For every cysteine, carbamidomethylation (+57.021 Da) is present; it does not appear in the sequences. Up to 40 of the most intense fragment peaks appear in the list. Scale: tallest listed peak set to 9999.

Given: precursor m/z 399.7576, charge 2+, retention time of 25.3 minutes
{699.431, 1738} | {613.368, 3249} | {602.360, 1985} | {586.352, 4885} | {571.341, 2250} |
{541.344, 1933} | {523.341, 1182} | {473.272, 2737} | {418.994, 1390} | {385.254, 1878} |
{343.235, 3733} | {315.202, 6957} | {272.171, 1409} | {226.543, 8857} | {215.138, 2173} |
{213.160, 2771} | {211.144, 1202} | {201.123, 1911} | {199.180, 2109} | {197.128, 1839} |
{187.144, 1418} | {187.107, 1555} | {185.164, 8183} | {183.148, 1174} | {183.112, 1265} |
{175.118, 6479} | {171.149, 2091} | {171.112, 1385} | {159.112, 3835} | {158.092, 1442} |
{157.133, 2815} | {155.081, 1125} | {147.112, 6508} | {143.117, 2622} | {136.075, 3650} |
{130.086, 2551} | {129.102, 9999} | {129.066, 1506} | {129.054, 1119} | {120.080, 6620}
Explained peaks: 147.11 -> y1 +K; 315.20 -> y3 +PA; 473.27 -> y5 +SA; 586.35 -> y6 +I; 699.43 -> y7 +L; 213.16 -> b2 +VL; 129.10 -> y1-H2O; 130.09 -> y1-NH3; 201.12 -> y2-NH3; 185.16 -> a2
Leading candidate: VLISAPAK, likely; alternatively VIISAPAK, unlikely

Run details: The digest was prepared with trypsin. How were the spectra acquired? On Orbitrap Exploris 480, using HCD.